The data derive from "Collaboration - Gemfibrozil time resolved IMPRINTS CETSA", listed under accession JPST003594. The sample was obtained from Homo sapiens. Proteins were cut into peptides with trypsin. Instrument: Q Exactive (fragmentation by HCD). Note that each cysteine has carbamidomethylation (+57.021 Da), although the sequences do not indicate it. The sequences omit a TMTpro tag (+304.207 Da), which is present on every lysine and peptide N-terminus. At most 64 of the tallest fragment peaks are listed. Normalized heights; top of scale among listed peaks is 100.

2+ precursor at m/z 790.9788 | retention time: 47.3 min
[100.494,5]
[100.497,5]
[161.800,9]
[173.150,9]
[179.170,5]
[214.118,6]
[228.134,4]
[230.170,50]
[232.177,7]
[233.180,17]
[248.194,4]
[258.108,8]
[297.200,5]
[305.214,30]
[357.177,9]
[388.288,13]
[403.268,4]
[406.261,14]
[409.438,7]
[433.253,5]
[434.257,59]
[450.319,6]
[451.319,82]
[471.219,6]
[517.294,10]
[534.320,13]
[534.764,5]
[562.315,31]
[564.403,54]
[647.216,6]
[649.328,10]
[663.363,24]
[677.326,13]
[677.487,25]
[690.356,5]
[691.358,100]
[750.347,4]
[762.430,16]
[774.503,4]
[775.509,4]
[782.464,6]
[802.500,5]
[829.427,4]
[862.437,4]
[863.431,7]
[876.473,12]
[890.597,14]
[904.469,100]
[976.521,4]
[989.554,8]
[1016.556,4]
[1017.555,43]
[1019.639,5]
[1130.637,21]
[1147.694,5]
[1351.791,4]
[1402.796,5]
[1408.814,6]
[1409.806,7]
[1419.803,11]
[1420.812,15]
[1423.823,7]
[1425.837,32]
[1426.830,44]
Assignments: 214.118 is VN internal, 228.134 is NI internal, 258.108 is QE internal, 305.214 is intact tag, 357.177 is QEV internal, 406.261 is a1, 434.257 is b1, 451.319 is y1, 471.219 is QEVN internal, 534.320 is a2, 562.315 is b2, 564.403 is y2, 663.363 is a3, 677.487 is y3, 691.358 is b3, 774.503 is y4-NH3, 782.464 is p-NH3++, 876.473 is a5, 890.597 is y5, 904.469 is b5, 989.554 is a6, 1017.555 is b6, 1019.639 is y6, 1130.637 is b7, 1147.694 is y7
Likeliest peptide: EQEVNILK (prob. 99%)
Mods: only the fixed ones
Molecular formula: C58[13C]14H123N13[15N]4O21
Calculated mass: 1579.9431 Da
Error: -0.0 ppm
Protein match: Myosin-9 (MYH9, P35579)
Residues the ladder does not order: V4-N5